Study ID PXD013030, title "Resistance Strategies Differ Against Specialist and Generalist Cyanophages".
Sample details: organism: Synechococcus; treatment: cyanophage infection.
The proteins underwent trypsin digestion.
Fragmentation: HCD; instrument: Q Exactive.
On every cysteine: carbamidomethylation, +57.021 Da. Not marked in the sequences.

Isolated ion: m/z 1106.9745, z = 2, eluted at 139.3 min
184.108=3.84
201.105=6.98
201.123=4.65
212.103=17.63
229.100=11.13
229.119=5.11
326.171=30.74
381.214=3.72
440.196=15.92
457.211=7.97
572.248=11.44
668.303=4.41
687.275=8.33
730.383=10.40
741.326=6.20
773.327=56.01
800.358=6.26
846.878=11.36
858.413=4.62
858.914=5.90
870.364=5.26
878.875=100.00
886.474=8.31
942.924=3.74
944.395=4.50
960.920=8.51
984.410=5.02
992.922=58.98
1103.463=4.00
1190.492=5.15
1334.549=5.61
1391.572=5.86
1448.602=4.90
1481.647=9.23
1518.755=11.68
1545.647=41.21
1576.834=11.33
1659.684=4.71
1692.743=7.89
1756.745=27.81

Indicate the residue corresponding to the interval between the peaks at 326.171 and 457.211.
The observed gap, 131.040, agrees with the residue mass of methionine (M), 131.040.

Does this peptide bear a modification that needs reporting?
Yes, it carries oxidation on M19.

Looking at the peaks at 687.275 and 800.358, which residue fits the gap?
A difference of 113.083 is observed; it matches leucine or isoleucine (L/I), residue mass 113.084.

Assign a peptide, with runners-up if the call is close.
DLPMPNPGGGSSSTDIDYM(+15.99)SR (high)

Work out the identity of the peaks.
ion	m/z
y17^2+	878.875
y19^2+	992.922
y15^2+	773.327
y15	1545.647
b3	326.171
y17	1756.745
internal PN	212.103
internal PMPN	440.196
y4	572.248
y17-64^2+	846.878
internal PM	229.100
y15-64	1481.647
y19-64^2+	960.920
y5	687.275
b4	457.211
y17-64	1692.743
internal PM-28	201.105
y6	800.358
y15-64^2+	741.326
y13	1391.572
y12	1334.549
y17-17^2+	870.364
y10	1190.492
b2	229.119
y19-17^2+	984.410
y14	1448.602
y16	1659.684
a2	201.123
y18^2+	944.395
b6	668.303
y9	1103.463
internal PN-28	184.108

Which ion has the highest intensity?
The peak at m/z 878.875 belongs to y17^2+, i.e. the last 17 residues (PNPGGGSSSTDIDYMSR), charge 2+.

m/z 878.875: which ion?
The ion observed at m/z 878.875 is y17^2+. It represents the last 17 residues (PNPGGGSSSTDIDYMSR), charge 2+.